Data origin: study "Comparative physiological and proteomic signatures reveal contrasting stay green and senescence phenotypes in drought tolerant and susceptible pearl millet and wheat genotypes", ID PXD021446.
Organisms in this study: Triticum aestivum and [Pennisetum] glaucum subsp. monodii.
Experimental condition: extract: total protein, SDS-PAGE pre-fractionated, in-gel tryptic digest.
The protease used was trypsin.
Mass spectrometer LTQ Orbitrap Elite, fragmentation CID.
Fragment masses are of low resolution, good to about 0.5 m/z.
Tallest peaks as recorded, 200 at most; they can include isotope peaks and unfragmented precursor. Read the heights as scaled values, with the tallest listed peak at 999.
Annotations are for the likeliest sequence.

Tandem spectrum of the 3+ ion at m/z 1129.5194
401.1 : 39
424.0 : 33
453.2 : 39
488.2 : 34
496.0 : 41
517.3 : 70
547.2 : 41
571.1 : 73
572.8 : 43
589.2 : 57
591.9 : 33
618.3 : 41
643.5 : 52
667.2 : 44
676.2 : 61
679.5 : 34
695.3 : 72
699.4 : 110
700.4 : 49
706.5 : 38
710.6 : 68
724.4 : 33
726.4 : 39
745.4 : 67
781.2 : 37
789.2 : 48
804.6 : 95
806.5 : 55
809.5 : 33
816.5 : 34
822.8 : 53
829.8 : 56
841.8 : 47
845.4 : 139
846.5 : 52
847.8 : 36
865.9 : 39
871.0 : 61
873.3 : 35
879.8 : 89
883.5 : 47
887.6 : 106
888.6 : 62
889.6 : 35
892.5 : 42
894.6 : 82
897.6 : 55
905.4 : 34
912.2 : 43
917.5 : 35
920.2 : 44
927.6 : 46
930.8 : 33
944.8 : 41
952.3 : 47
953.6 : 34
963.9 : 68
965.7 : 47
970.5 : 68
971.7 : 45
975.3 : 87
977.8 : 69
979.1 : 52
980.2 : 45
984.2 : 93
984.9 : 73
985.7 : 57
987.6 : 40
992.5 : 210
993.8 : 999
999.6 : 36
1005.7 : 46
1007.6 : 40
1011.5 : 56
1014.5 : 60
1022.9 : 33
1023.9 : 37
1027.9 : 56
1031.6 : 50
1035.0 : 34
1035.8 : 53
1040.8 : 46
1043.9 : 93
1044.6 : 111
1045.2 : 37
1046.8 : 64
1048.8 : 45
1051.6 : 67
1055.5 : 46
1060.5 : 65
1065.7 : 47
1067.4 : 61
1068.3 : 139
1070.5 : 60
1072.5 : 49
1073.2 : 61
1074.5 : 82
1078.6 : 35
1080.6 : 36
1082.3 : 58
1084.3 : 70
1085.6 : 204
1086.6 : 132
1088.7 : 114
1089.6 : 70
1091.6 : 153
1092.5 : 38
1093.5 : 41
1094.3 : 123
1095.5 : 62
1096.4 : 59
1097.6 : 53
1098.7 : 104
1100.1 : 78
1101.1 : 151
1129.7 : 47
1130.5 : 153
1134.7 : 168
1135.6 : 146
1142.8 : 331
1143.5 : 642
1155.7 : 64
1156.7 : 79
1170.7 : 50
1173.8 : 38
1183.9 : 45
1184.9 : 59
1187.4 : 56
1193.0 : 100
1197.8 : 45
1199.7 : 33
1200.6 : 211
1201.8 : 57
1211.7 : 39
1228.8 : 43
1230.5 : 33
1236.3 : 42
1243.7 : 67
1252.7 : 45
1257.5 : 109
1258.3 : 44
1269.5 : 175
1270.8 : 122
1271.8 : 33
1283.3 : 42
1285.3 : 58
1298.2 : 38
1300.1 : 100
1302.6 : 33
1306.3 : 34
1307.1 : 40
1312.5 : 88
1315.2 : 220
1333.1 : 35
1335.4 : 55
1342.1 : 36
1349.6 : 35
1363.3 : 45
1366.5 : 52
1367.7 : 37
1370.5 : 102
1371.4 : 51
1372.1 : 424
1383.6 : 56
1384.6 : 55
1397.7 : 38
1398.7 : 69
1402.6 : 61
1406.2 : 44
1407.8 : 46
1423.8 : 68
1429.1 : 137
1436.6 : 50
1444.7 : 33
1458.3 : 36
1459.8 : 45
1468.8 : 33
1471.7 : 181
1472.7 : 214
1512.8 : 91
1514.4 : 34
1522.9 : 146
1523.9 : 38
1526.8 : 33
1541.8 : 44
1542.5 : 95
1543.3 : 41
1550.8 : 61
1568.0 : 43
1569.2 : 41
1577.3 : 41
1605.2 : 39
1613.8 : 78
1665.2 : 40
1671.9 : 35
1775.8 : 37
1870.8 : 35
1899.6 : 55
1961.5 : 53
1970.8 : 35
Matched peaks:
ion	m/z
y4	517.3
y7	845.4
y8	992.5
y9	1155.7
y10	1269.5
y11	1397.7
y11^2	699.4
y12	1512.8
y14^2	887.6
y16^2	993.8
y17^2	1043.9
y18^2	1094.3
y19^2	1142.8
y20^2	1200.6
y21^2	1257.5
y23^2	1372.1
y25^2	1471.7
y29^3	1091.6
b16	1613.8
a11	1074.5
b25-18^2 or b25-17^2	1370.5
y7 13C	846.5
Rank 1: NGDGTSLNDLDPTTPDNFDKNYFTNLEVNR
How sure: very high, 99%
Theoretical neutral mass: 3385.5335 Da
Intensity explained: 26%
Bond coverage: 17 of 29
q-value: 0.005
Observed mass: 3385.536 Da
Order not fixed by the main ion series: G2-T5, S6-L7, N8-D9, P15-D16, N17-F18, T24-L26, E27-R30